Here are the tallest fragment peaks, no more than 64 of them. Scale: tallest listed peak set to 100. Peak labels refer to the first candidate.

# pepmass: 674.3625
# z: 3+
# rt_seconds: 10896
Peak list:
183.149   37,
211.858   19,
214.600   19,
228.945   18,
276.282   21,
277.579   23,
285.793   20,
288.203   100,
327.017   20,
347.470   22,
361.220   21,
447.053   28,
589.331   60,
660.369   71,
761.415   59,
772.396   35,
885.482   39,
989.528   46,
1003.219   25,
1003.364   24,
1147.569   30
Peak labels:
  288.203 y2 +LR
  589.331 y5 +SVD
  660.369 y6 +A
  761.415 y7 +T
  989.528 y9 +DL
  772.396 b7
  885.482 b8 +L
  1147.569 b10 +FD
Candidates:
- DGKPFLNLFDLTASVDLR	0.90
Explained intensity: 60% | Backbone bonds with an ion: 8 of 17 | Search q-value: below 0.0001 | Protein match: DNA polymerase III subunit alpha (dnaE, Q8KE50) | Location: 885-902 | Protein's organism: Chlorobaculum tepidum | Precursor neutral mass: 2020.066 Da | Residues the ladder does not order: D1-N7, S14-D16, L17-R18

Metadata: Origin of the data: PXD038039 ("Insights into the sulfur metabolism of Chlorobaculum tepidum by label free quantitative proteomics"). The sample analysed here came from Chlorobaculum tepidum TLS. Sample details: material: whole cell lysate; time: 40 hours post incubation. Cleavage enzyme: trypsin. Fragmented using HCD.